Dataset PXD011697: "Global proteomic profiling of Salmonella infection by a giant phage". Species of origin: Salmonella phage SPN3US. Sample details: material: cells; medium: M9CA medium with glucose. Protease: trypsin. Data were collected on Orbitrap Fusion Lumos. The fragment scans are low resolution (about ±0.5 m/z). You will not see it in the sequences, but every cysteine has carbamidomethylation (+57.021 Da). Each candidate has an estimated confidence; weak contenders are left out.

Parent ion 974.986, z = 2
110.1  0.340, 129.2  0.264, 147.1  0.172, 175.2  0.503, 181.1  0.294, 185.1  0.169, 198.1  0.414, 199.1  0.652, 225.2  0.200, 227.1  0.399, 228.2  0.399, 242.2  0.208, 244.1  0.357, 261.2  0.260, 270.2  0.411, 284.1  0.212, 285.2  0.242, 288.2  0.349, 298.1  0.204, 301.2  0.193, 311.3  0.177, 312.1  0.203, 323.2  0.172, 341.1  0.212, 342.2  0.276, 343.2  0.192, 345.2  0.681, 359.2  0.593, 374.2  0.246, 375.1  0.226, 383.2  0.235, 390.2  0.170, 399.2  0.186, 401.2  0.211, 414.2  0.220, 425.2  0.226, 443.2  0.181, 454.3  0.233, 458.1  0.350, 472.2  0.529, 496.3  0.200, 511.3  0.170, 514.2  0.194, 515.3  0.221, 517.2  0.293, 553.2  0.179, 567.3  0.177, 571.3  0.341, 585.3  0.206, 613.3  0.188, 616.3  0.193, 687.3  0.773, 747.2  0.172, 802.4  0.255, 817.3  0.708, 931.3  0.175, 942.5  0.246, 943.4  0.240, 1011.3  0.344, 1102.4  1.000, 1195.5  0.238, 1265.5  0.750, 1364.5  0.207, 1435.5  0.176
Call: LIDTAAVYGNEDAVGDAVR [0.99]
PTMs: none | Calculated monoisotopic mass: 1947.9538 Da | Explained intensity: 39% | Bond coverage: 14 of 18 | Precursor neutral mass: 1947.957 Da | Order not fixed by the main ion series: G9-N10, G15-D16, A17-V18
Marked peaks: [(175.2, "y1"), (345.2, "y3"), (517.2, "y5"), (616.3, "y6"), (687.3, "y7"), (802.4, "y8"), (931.3, "y9"), (1102.4, "y11"), (1265.5, "y12"), (1364.5, "y13"), (1435.5, "y14"), (227.1, "b2"), (342.2, "b3"), (443.2, "b4"), (514.2, "b5"), (585.3, "b6"), (425.2, "b4-18"), (496.3, "b5-18"), (567.3, "b6-18"), (199.1, "a2")]